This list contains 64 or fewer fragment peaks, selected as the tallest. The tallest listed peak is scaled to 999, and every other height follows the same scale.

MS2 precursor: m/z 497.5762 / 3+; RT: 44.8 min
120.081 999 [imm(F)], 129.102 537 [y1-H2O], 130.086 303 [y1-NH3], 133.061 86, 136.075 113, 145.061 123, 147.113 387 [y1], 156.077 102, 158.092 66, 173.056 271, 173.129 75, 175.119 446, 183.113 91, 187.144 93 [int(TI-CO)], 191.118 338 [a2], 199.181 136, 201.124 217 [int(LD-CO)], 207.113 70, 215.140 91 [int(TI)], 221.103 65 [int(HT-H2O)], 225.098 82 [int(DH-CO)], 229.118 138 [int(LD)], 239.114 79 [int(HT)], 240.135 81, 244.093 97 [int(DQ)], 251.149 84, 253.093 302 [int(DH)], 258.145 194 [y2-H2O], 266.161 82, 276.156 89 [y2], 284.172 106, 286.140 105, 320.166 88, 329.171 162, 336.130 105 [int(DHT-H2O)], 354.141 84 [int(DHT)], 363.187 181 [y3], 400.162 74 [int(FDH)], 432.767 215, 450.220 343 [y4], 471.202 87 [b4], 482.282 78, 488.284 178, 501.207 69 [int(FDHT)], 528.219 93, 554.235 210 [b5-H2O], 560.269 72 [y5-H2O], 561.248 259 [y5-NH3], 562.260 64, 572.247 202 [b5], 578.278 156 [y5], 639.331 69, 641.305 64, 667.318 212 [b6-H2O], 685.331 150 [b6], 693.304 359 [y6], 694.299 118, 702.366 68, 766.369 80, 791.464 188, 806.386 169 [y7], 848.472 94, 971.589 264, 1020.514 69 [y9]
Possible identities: {"AFDHTILDQSSEK": "99%"}
Modifications: none
Formula: C64H99N17O24
Precursor mass error: +1.3 ppm
Matched intensity: 64%
Backbone bonds with an ion: 9 of 12
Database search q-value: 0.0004
Neutral mass: 1489.707 Da
Order taken from the database: A1-H4

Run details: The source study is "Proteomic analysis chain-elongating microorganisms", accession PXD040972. A chain-elongating enrichment culture dominated by Clostridium kluyveri was grown in batch bioreactors with ethanol as the only substrate (or with added acetate or butyrate) to test whether the catabolic stoichiometry shifts, for example to direct ethanol-to-hexanoate conversion. Whole-cell shotgun proteomics compared biomass from the inoculum with samples taken at the start of later metabolic phases of the ethanol-only batch, each injected in technical replicate. Experimental condition: organism: Clostridium kluyveri-dominated enrichment culture; material: cell pellet; medium: mineral medium. For digestion, trypsin was used. For these measurements the instrument was Q Exactive and fragmentation was done by HCD.